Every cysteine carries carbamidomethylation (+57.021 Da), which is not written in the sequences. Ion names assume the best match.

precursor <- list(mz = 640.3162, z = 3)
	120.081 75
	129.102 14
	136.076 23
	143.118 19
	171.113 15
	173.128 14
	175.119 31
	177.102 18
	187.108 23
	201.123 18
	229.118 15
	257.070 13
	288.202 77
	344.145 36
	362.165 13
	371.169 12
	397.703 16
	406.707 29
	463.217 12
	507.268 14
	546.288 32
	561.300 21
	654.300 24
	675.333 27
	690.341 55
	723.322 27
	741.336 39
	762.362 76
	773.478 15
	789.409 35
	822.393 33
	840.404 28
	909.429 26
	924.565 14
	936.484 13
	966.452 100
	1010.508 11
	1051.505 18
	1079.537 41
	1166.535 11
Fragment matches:
y1 175.119
y2 288.202
y4 546.288
y5 675.333
y6 762.362
y7 909.429
y8 966.452
y9 1079.537
b2 171.113
b5 507.268
b6 654.300
b7 741.336
b7(2+) 371.169
b8 840.404
b10 1010.508
b7-18 723.322
b7-18(2+) 362.165
b8-18 822.393
a2 143.118
int(SV) 187.108
immonium F 120.081
Top candidate: AVQHAM[Oxidation]SVIGFSEEEIR
Confidence in the match: secure, 99%
Modified residues: oxidation on M6 | Precursor error: +0.7 ppm | Explained intensity: 65% | Bonds covered: 12 of 16 | Protein: Unconventional myosin-Ia (Myo1a, O88329) | Neutral mass: 1917.927 Da
Looks chimeric with: LDDFVETGDIR (2+, m/z 640.31): b2 229.118, b3 344.145, y5 561.300, y6 690.341, y7 789.409, y8 936.484, y9 1051.505, y10 1166.535

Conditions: The specimen is from Mus musculus. Experimental condition: genotype: wild type; material: intestine; extract: integral membrane fraction (carbonate-extracted); time: adult. Proteins were digested with trypsin.